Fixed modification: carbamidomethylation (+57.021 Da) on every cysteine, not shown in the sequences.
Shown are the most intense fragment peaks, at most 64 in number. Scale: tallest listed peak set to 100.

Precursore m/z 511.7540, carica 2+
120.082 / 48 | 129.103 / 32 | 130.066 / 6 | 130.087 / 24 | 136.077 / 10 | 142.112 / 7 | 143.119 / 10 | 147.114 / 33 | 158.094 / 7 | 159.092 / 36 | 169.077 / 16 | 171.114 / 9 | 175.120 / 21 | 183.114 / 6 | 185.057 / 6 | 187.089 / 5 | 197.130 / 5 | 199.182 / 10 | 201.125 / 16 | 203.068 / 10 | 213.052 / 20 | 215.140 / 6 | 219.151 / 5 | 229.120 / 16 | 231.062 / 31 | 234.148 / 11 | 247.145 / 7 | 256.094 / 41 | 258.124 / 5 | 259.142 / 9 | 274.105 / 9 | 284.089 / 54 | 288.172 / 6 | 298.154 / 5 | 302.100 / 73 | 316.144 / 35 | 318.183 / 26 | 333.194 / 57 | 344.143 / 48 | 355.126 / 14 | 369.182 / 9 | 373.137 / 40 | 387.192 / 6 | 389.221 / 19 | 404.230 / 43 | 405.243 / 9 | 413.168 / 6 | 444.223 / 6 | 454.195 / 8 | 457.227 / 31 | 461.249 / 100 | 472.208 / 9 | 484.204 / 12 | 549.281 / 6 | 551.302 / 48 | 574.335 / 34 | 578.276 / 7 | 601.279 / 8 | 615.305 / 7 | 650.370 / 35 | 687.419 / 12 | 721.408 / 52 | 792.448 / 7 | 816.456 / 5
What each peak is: b3 302.100; y2 333.194; b3-18 284.089; y6 721.408; y4 551.302; F immonium 120.082; y3 404.230; b4 373.137; W immonium 159.092; y5 650.370; y1 147.114; y1-18 129.103; b2 231.062; internal AVF 318.183; y1-17 130.087; b2-18 213.052; internal AAVF 389.221; b4-18 355.126; internal AV-28 143.119; a2 203.068; internal AV 171.114; a3 274.105; b5 472.208; b5-18 454.195; internal VF 247.145; y7 792.448; internal VF-28 219.151; internal AW 258.124
Possible identities:
1) [Formyl]-DSAAVFAWK (confidence 0.50)
2) DS[Formyl]AAVFAWK (confidence 0.40)

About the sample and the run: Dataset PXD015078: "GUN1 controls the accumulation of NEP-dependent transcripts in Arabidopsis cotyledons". The biological material was derived from Arabidopsis thaliana. The sample: strain: Col-0; genotype: wild type; material: seedlings (cotyledons); treatment: lincomycin; time: 6 days after sowing; extract: soluble protein fraction. The enzyme used for digestion was trypsin. Mass spectrometer: Q Exactive.